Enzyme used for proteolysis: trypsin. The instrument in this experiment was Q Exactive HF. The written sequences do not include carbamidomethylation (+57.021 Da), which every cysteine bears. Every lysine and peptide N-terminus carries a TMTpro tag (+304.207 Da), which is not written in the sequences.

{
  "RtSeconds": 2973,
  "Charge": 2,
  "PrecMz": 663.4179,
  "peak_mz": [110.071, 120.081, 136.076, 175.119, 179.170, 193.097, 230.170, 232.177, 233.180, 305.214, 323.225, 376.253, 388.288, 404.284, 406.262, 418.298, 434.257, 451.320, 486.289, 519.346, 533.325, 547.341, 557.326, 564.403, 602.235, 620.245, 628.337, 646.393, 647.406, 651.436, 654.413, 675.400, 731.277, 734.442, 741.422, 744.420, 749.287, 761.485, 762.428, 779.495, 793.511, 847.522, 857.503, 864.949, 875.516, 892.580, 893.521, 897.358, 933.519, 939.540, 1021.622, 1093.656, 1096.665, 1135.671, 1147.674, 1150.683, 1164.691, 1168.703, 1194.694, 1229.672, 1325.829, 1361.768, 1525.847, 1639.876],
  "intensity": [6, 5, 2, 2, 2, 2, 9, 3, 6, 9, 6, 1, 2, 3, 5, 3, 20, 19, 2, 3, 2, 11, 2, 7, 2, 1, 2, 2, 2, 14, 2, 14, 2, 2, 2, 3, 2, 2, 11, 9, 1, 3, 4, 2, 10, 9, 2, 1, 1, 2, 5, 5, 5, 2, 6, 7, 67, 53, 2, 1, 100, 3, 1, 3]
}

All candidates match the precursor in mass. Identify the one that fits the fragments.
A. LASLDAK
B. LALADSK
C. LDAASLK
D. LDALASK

The answer is C, LDAASLK.

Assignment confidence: probable, 95%
Assigned peaks: 451.320 [y1], 564.403 [y2], 651.436 [y3], 793.511 [y5], 418.298 [b1], 533.325 [b2], 675.400 [b4], 762.428 [b5], 875.516 [b6], 744.420 [b5-H2O], 857.503 [b6-H2O], 647.406 [a4], 734.442 [a5], 847.522 [a6], 654.413 [precursor-H2O^2], 1325.829 [precursor], 305.214 [whole tag]